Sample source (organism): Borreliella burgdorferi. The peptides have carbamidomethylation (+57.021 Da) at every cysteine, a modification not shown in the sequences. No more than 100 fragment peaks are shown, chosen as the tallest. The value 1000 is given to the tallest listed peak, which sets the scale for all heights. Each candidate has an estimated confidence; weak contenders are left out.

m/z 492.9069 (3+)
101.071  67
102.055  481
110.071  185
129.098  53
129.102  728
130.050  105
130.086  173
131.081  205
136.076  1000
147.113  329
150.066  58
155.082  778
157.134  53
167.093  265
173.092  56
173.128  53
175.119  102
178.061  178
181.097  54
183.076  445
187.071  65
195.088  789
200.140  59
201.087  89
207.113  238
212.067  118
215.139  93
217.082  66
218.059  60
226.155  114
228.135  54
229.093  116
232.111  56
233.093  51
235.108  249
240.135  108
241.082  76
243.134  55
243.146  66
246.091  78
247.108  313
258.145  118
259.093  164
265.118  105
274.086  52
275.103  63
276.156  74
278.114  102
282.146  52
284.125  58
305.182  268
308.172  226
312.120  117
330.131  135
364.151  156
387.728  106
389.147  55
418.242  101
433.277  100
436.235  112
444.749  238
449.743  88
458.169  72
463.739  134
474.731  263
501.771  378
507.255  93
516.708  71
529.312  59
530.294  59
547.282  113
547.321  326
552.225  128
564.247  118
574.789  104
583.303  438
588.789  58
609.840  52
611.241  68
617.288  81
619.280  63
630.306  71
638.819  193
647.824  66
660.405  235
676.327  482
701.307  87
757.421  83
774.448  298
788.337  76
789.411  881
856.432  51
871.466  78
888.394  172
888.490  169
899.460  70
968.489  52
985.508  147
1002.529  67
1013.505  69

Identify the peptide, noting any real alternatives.
(-18.01)-EAEYNNNINKGTK
Assignment confidence: 99%

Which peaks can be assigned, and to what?
147.113 → y1
305.182 → y3
433.277 → y4
547.321 → y5
660.405 → y6
774.448 → y7
387.728 → y7++
888.490 → y8
444.749 → y8++
1002.529 → y9
501.771 → y9++
583.303 → y10++
647.824 → y11++
183.076 → b2
312.120 → b3
129.102 → y1-H2O
130.086 → y1-NH3
529.312 → y5-H2O
530.294 → y5-NH3
757.421 → y7-NH3
871.466 → y8-NH3
436.235 → y8-NH3++
985.508 → y9-NH3
574.789 → y10-NH3++
638.819 → y11-H2O++
155.082 → a2
284.125 → a3
364.151 → internal AEY
102.055 → Imm-E
136.076 → Imm-Y

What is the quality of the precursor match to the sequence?
The expected m/z is 492.9074, making the error -1.1 ppm.